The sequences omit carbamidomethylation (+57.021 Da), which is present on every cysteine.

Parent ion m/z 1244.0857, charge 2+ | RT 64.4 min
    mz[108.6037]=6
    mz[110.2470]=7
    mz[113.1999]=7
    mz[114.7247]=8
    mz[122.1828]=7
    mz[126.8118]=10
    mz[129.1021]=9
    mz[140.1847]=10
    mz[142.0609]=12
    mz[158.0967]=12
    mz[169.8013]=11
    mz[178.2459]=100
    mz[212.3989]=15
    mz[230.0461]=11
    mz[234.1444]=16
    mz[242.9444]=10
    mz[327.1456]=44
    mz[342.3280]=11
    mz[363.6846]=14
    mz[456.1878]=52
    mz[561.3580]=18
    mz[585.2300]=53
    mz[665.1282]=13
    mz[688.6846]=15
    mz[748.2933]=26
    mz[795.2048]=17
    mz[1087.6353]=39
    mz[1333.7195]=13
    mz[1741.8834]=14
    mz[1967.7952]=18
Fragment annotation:
mz,ion
234.1444,y2 +SK
561.3580,y5 +TLL
1087.6353,y11
327.1456,b2 +[Delta:H(2)C(2)]-NW
456.1878,b3 +E
585.2300,b4 +E
748.2933,b5 +Y
129.1021,y1-18
Sequence: [Delta:H(2)C(2)]-NWEEYMFENMPTSAAVTLLSK - tentative
Measured neutral mass: 2486.157 Da

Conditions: The biological source of the sample is Prevotella intermedia ATCC 25611 = DSM 20706. Recorded for this sample: strain: ATCC 25611. Protein digestion was performed with trypsin. The experiment used Orbitrap Fusion Lumos as its mass spectrometer.